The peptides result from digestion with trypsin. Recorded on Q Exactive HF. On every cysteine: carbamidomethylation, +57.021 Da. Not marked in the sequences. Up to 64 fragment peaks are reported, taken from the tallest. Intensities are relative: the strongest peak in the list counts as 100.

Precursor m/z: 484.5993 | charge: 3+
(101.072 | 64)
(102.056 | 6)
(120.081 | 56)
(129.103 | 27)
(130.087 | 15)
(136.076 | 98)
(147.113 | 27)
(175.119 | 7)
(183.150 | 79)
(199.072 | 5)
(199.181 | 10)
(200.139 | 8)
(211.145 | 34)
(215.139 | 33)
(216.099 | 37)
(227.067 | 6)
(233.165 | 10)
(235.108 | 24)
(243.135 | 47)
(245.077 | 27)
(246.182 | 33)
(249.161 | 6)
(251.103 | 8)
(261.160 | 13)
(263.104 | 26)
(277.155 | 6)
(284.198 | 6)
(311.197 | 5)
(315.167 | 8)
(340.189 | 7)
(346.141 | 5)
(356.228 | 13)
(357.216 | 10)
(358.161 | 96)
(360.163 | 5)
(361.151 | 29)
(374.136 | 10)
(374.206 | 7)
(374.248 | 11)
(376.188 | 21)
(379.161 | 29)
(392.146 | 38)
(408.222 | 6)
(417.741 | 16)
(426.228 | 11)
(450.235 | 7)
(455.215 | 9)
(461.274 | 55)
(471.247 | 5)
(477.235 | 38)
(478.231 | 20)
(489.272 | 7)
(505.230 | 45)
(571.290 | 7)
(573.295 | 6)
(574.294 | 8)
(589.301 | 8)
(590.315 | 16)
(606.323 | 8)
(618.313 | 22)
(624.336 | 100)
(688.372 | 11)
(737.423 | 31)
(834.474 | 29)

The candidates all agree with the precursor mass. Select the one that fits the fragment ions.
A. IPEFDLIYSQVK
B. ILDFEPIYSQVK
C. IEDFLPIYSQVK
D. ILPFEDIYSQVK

Option C, IEDFLPIYSQVK. b and y ions matched: 7 for A, 9 for B, 11 for C and 5 for D.

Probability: 0.99
Annotated peaks: [(147.113, "y(1)+"), (246.182, "y(2)+"), (461.274, "y(4)+"), (624.336, "y(5)+"), (737.423, "y(6)+"), (834.474, "y(7)+"), (417.741, "y(7)++"), (243.135, "b(2)+"), (358.161, "b(3)+"), (505.230, "b(4)+"), (618.313, "b(5)+"), (129.103, "y(1)-H2O+"), (130.087, "y(1)-NH3+"), (356.228, "y(3)-H2O+"), (357.216, "y(3)-NH3+"), (606.323, "y(5)-H2O+"), (215.139, "a(2)+"), (477.235, "a(4)+"), (183.150, "int. LP-CO"), (211.145, "int. LP"), (216.099, "int. SQ"), (227.067, "int. ED-H2O"), (233.165, "int. FL-CO"), (235.108, "int. DF-CO"), (245.077, "int. ED"), (249.161, "int. IY-CO"), (251.103, "int. YS"), (261.160, "int. FL"), (263.104, "int. DF"), (277.155, "int. IY"), (315.167, "int. SQV"), (361.151, "int. YSQ-H2O"), (374.136, "int. EDF-H2O"), (374.206, "int. PIY"), (376.188, "int. DFL"), (379.161, "int. YSQ"), (392.146, "int. EDF"), (478.231, "int. YSQV"), (589.301, "int. PIYSQ"), (688.372, "int. PIYSQV"), (101.072, "imm Q"), (102.056, "imm E"), (120.081, "imm F"), (136.076, "imm Y")]